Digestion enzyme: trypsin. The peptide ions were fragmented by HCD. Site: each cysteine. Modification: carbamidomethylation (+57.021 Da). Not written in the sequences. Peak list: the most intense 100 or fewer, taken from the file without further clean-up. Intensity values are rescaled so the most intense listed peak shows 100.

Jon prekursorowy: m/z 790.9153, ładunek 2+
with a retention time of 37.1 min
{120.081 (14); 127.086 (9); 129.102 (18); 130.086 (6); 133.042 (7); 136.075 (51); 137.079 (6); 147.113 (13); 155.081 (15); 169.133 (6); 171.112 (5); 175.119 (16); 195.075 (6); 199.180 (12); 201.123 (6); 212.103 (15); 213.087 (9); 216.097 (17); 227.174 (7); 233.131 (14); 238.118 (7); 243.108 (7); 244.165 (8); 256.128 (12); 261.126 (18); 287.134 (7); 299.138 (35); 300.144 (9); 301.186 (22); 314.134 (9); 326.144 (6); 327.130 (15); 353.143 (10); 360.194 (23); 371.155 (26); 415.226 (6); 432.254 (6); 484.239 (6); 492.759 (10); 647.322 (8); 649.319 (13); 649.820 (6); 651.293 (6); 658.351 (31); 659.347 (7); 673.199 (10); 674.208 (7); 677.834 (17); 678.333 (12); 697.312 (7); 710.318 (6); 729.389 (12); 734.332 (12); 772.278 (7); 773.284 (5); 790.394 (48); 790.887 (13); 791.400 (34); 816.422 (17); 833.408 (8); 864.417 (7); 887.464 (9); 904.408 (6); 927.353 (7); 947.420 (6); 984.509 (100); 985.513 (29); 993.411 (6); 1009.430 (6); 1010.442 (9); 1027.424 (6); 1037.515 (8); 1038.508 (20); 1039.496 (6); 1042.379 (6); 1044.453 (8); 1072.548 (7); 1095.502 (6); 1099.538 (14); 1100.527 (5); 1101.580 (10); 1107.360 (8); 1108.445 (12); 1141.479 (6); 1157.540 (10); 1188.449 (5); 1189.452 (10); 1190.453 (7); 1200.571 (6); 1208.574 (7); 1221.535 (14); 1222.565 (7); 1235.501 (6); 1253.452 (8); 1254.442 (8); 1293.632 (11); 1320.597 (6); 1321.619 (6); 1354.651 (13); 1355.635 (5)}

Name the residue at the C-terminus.
Arginine, R.

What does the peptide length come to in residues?
Its length is 16 residues.

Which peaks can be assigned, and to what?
{"175.119": "y1+ +R", "432.254": "y4+ +GSL", "658.351": "y6+ +PE", "729.389": "y7+ +A", "816.422": "y8+ +S", "887.464": "y9+ +A", "984.509": "y10+ +P", "492.759": "y10++", "1099.538": "y11+ +D", "1200.571": "y12+ +T", "649.319": "y13++ +P", "1354.651": "y14+ +G", "677.834": "y14++", "227.174": "b2+ +LL", "1293.632": "b14+", "415.226": "y4-NH3+", "484.239": "y10-NH3++", "199.180": "a2+", "238.118": "int GPT-H2O", "256.128": "int GPT", "314.134": "int PTD", "371.155": "int GPTD", "649.820": "y13++ isotope", "678.333": "y14++ isotope", "985.513": "y10+ isotope"}

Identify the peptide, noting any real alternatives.
LLGPTDPASAPEGSLR
ID confidence: 0.99